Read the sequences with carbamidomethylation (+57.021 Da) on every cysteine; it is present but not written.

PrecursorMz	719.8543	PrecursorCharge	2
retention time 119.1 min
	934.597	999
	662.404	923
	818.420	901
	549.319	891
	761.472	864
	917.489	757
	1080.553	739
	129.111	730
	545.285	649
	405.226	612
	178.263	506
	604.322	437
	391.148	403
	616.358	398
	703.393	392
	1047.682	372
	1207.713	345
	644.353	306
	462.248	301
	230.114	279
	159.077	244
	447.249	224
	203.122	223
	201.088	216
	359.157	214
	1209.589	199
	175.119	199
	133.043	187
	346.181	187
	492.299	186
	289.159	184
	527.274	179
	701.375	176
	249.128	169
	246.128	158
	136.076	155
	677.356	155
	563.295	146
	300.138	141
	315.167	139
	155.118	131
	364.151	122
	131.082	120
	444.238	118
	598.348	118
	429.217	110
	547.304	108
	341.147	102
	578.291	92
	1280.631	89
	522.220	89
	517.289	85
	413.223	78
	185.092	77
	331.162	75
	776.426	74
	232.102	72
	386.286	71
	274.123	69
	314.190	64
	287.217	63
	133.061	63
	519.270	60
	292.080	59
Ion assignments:
y1: 175.119
y5: 547.304
y6: 604.322
y7: 703.393
y8: 818.420
y9: 917.489
y10: 1080.553
y11: 1209.589
y12: 1280.631
b2: 159.077
b3: 230.114
b4: 359.157
b5: 522.220
b4-H2O: 341.147
a2: 131.082
a4: 331.162
internal AEY: 364.151
imm(Y): 136.076
Possible peptides:
1. SAAEYVDVGMAGIR, probability 99%
Mods: none | Formula: C61H99N17O21S | Monoisotopic mass: 1437.6922 Da | Precursor mass error: +1.3 ppm | Bonds covered: 9 of 13 | Source protein: Carboxylesterase protein (RHE_PD00086, Q8KL15) | Organism: Rhizobium etli | Order not fixed by the main ion series: S1-A2, M10-I13

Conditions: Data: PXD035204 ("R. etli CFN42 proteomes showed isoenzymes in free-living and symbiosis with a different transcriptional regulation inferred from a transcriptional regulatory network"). The sample was sourced from Rhizobium etli CFN 42. Sample details: strain: CFN42; material: free-living cells; setting: free-living culture; time: 6 h growth; medium: minimal medium with ammonium chloride and succinate. Digestion enzyme: trypsin. Acquisition details: instrument LTQ, fragmentation HCD.